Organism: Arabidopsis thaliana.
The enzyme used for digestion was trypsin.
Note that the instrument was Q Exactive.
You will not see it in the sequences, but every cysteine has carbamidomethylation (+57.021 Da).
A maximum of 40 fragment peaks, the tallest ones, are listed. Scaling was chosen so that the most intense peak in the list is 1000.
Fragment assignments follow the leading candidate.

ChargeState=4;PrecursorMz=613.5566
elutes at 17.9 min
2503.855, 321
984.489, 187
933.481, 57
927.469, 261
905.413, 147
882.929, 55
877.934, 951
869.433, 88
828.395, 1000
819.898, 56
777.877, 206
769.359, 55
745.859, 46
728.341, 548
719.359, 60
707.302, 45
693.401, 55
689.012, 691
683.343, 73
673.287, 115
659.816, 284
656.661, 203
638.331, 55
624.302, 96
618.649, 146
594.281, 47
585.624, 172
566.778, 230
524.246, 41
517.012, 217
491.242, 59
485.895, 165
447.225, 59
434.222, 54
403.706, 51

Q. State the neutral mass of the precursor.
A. M = (m/z − 1.00728) × 4 = 2450.197 Da.

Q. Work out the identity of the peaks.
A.
| m/z | ion |
|---|---|
| 491.242 | y3 +CRR |
| 566.778 | y9++ |
| 624.302 | y10++ +D |
| 659.816 | y11++ +A |
| 728.341 | y12++ +H |
| 485.895 | y12+++ |
| 777.877 | y13++ +V |
| 828.395 | y14++ +T |
| 877.934 | y15++ +V |
| 585.624 | y15+++ |
| 927.469 | y16++ +V |
| 618.649 | y16+++ |
| 984.489 | y17++ +N |
| 656.661 | y17+++ |
| 689.012 | y18+++ +P |
| 769.359 | y13-NH3++ |
| 819.898 | y14-NH3++ |
| 869.433 | y15-NH3++ |

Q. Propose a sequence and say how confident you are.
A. ELGSPNVVTVHADVSKPDDCRR (0.99)